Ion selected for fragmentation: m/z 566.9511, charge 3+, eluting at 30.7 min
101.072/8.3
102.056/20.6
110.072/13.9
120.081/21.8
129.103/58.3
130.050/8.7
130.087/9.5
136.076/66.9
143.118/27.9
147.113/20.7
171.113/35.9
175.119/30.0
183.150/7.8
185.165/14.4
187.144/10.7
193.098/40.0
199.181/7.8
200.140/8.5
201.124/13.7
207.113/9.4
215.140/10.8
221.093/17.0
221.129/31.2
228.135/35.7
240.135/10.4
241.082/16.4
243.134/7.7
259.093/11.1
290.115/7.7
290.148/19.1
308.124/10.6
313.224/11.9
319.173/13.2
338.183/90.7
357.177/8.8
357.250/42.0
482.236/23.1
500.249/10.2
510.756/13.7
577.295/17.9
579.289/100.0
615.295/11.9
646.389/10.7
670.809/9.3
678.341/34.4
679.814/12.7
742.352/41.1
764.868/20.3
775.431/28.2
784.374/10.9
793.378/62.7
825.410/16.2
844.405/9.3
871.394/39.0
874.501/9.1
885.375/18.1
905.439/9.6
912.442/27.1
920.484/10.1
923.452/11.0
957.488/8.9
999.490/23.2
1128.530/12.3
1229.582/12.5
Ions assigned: 175.119 y1 +R, 319.173 y3 +SG, 482.236 y4 +Y, 579.289 y5 +P, 290.148 y5 2+, 742.352 y6 +Y, 871.394 y7 +E, 999.490 y8 +K, 500.249 y8 2+, 1128.530 y9 +E, 1229.582 y10 +T, 615.295 y10 2+, 679.814 y11 2+ +E, 764.868 y13 2+ +GL, 793.378 y14 2+ +G, 171.113 b2 +LG, 228.135 b3 +G, 957.488 b9, 670.809 y11-H2O 2+, 784.374 y14-H2O 2+, 143.118 a2, 200.140 a3, 215.140 internal-LE-CO, 243.134 internal-LE, 290.115 internal-YSG-H2O, 308.124 internal-YSG, 357.177 internal-GGLE, 102.056 imm E, 136.076 imm Y
Proposed peptides:
1) LGGLETEKEYPYSGR [0.99]
Theoretical neutral mass: 1697.8261 Da
Precursor error: +3.2 ppm
Backbone bonds with an ion: 13 of 14
Source protein: Cathepsin L-like (LOC116308980, A0A6P8JGH4)
Residues: 341-355

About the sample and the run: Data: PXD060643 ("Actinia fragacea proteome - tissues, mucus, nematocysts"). The origin of the sample is Actinia fragacea. The sample: extract: SDT buffer protein extract, trypsin digest. Protease: trypsin. MS/MS on Q Exactive HF, fragmentation by HCD.